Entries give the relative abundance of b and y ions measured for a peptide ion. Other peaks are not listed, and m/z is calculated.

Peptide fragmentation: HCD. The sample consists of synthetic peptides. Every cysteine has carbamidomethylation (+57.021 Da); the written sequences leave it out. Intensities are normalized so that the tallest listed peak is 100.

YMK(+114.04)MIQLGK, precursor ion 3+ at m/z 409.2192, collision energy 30
147.113|37 = y1,
159.113|2 = y3²⁺,
204.134|100 = y2,
269.128|3 = b3²⁺,
279.684|3 = y5²⁺,
295.111|22 = b2,
317.218|85 = y3,
445.277|50 = y4,
466.273|8 = y7²⁺,
531.794|3 = y8²⁺,
537.249|33 = b3,
558.361|46 = y5,
668.289|29 = b4,
689.401|42 = y6,
781.374|7 = b5

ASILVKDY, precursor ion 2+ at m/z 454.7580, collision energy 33
159.076|20 = b2,
182.081|7 = y1,
272.160|10 = b3,
297.108|6 = y2,
319.181|2 = y5²⁺,
375.723|2 = y6²⁺,
385.245|4 = b4,
425.203|100 = y3,
524.271|53 = y4,
637.356|48 = y5,
727.435|2 = b7,
750.440|9 = y6,
837.472|4 = y7

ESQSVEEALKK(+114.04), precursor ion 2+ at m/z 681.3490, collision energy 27
217.082|3 = b2,
261.156|24 = y1,
345.140|7 = b3,
389.251|33 = y2,
432.173|9 = b4,
502.335|19 = y3,
531.241|6 = b5,
573.372|22 = y4,
616.828|5 = y10²⁺,
660.284|3 = b6,
702.414|34 = y5,
789.326|2 = b7,
831.457|100 = y6,
860.363|4 = b8,
930.525|31 = y7,
973.447|3 = b9,
1017.557|48 = y8,
1101.542|1 = b10,
1145.616|4 = y9

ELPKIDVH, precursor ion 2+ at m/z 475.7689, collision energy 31
156.077|34 = y1,
243.134|11 = b2,
255.145|37 = y2,
306.179|2 = y5²⁺,
354.706|100 = y6²⁺,
370.172|6 = y3,
411.248|6 = y7²⁺,
483.256|16 = y4,
581.366|2 = b5,
611.351|10 = y5,
696.393|11 = b6,
708.404|49 = y6,
795.461|4 = b7

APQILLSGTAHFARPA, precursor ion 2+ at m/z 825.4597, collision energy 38
169.097|18 = b2,
187.108|20 = y2,
297.156|59 = b3,
343.209|8 = y3,
410.240|53 = b4,
414.246|14 = y4,
464.243|1 = y9²⁺,
507.759|4 = y10²⁺,
523.324|17 = b5,
561.314|15 = y5,
564.301|3 = y11²⁺,
620.844|2 = y12²⁺,
636.408|3 = b6,
698.373|19 = y6,
769.410|14 = y7,
789.941|2 = y15²⁺,
870.458|12 = y8,
927.480|45 = y9,
1014.512|100 = y10,
1127.596|89 = y11,
1240.680|71 = y12,
1353.764|22 = y13,
1463.812|1 = b14,
1481.822|11 = y14

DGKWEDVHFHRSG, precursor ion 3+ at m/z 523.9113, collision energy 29
301.151|4 = b3,
302.154|3 = y5²⁺,
319.172|7 = y3,
370.683|36 = y6²⁺,
420.217|100 = y7²⁺,
456.231|25 = y4,
477.731|10 = y8²⁺,
484.217|15 = b8²⁺,
487.230|3 = b4,
542.252|24 = y9²⁺,
603.300|49 = y5,
616.273|8 = b5,
626.281|4 = b10²⁺,
635.292|92 = y10²⁺,
731.299|35 = b6,
740.359|11 = y6,
830.368|10 = b7,
954.454|3 = y8

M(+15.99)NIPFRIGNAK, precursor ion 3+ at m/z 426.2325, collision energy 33
147.113|13 = y1,
195.111|1 = y4²⁺,
218.150|5 = y2,
262.086|11 = b2,
329.703|1 = y6²⁺,
375.170|4 = b3,
389.214|3 = y4,
403.238|10 = y7²⁺,
451.764|100 = y8²⁺,
502.298|4 = y5,
508.306|6 = y9²⁺,
658.399|3 = y6,
805.468|9 = y7,
902.521|14 = y8

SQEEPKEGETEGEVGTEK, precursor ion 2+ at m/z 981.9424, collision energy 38
147.113|24 = y1,
216.098|100 = b2,
276.155|18 = y2,
345.140|55 = b3,
377.203|18 = y3,
434.225|63 = y4,
474.183|16 = b4,
533.293|38 = y5,
651.278|2 = b12²⁺,
662.336|3 = y6,
696.828|13 = y13²⁺,
719.357|24 = y7,
745.354|32 = y14²⁺,
828.373|24 = b7,
848.400|9 = y8,
885.395|2 = b8,
949.447|21 = y9,
1014.437|3 = b9,
1078.490|3 = y10,
1135.511|31 = y11,
1244.528|2 = b11,
1264.554|25 = y12,
1301.549|2 = b12,
1392.649|3 = y13,
1430.592|7 = b13,
1489.702|26 = y14